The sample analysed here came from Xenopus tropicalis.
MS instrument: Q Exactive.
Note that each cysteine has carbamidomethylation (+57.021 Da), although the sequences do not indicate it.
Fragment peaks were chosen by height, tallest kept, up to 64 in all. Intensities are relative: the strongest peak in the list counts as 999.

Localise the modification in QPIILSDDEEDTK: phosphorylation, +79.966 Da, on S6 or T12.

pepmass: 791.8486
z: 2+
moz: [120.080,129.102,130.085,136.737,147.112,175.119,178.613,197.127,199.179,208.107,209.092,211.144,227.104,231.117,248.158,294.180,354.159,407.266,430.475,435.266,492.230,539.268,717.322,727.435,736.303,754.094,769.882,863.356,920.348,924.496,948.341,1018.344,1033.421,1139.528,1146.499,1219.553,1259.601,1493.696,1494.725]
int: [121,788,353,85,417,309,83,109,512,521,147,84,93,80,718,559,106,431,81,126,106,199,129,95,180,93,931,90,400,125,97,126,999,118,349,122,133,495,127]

Placement on S6 fits y2 at 248.158, y4 at 492.230 and y6 at 736.303; placement on T12 does not. The residue carrying it is S6: QPIILS[+79.9663]DDEEDTK.

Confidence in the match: high, 99%
Labelled peaks: 147.112 (y1); 248.158 (y2); 492.230 (y4); 736.303 (y6); 1018.344 (y8); 129.102 (y1-H2O); 130.085 (y1-NH3); 920.348 (y8-H3PO4); 1033.421 (y9-H3PO4); 1146.499 (y10-H3PO4); 1259.601 (y11-H3PO4); 208.107 (b2-H2O); 209.092 (b2-NH3); 435.266 (b4-NH3); 211.144 (PI internal)